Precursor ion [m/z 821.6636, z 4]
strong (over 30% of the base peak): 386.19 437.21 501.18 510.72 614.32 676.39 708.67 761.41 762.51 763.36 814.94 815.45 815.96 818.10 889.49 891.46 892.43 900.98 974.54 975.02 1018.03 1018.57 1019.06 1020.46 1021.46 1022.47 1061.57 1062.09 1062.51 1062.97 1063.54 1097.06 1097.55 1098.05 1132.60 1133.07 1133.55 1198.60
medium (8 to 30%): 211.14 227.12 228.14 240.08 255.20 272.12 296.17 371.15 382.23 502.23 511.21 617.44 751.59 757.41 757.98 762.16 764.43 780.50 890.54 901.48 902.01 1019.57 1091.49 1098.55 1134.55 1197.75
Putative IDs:
- DGFRLSSQEAASSFGDDRLLIEKFIDNPR [confident, 99%]
Chemical formula: C143H223N41O48; Intensity explained: 53%; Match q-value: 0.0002; Source protein: Propionyl-CoA carboxylase alpha chain, mitochondrial (PCCA, P05165); Position in protein: 240-268; Protein's organism: Homo sapiens; Measured neutral mass: 3282.625 Da; Order not shown by the fragments: D1-S6, G15-D16, R18-I21, P28-R29
Fragment annotation:
* 255.20 = y2-NH3
* 272.12 = y2
* 382.23 = b7++
* 386.19 = y3
* 501.18 = y4
* 510.72 = b9++
* 614.32 = y5
* 676.39 = b6
* 757.41 = y12++
* 761.41 = y6
* 763.36 = b7
* 764.43 = b7 M+1
* 814.94 = y13++
* 889.49 = y7
* 890.54 = y7 M+1
* 891.46 = b8
* 892.43 = b8 M+1
* 900.98 = y15++
* 974.54 = y16++
* 1018.03 = y17++
* 1018.57 = y8
* 1020.46 = b9 or b19++
* 1061.57 = y18++
* 1091.49 = b10
* 1097.55 = y19++
* 1133.07 = y20++
* 1133.55 = b21++

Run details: Organism of origin: Homo sapiens. Experimental condition: strain: HEK293A; material: cells; genotype: co-transfected NTD-RRP1B and CTD-PP1g split TurboID; treatment: biotin labeling; time: 4 h biotin labeling; extract: streptavidin affinity purification, on-bead digestion. The digest was prepared with trypsin. Note that the data were acquired on LTQ Orbitrap with HCD fragmentation. Fragment m/z values are accurate only to about 0.5.